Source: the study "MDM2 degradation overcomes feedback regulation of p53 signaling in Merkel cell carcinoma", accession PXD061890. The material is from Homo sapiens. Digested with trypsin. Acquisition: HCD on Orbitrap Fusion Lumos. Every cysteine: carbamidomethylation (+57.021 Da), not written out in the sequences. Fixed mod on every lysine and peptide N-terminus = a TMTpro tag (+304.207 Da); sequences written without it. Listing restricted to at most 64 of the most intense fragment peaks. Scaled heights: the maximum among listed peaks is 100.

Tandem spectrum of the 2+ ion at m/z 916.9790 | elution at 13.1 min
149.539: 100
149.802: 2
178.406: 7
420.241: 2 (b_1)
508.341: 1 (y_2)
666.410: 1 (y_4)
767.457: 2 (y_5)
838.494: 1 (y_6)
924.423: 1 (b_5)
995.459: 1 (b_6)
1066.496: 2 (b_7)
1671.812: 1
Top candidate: DICACAATGTGK [90%]
Modified residues: only the fixed ones | Backbone bonds with an ion: 6 of 11 | Organism: Homo sapiens | Observed mass: 1831.943 Da | Residues whose order the peaks leave open: I2-C5, G9-T10, G11-K12